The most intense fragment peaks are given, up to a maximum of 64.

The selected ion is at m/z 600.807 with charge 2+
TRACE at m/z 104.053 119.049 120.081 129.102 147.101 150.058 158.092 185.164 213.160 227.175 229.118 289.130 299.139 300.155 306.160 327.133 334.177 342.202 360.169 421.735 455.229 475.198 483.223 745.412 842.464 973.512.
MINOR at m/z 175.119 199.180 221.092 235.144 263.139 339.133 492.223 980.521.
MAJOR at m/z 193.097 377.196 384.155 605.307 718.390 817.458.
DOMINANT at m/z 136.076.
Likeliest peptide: GYYVLLDAMR
Chance of being right: 99%
PTMs: none; Neutral mass: 1199.599 Da; Residues the ladder does not order: G1-Y2
Marked peaks:
m/z 175.119: y1
m/z 306.160: y2
m/z 377.196: y3
m/z 492.223: y4
m/z 605.307: y5
m/z 718.390: y6
m/z 817.458: y7
m/z 980.521: y8
m/z 221.092: b2
m/z 384.155: b3
m/z 483.223: b4
m/z 158.092: y1-NH3
m/z 289.130: y2-NH3
m/z 360.169: y3-NH3
m/z 475.198: y4-NH3
m/z 193.097: a2
m/z 455.229: a4
m/z 185.164: internal VL-CO
m/z 199.180: internal LL-CO
m/z 213.160: internal VL
m/z 227.175: internal LL
m/z 229.118: internal LD
m/z 235.144: internal YV-CO
m/z 263.139: internal YV
m/z 299.139: internal YY-CO
m/z 300.155: internal LDA
m/z 327.133: internal YY
m/z 342.202: internal LLD
m/z 104.053: imm. M
m/z 136.076: imm. Y

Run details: Cleaved with trypsin. The instrument in this experiment was Q Exactive HF; ions were fragmented by HCD.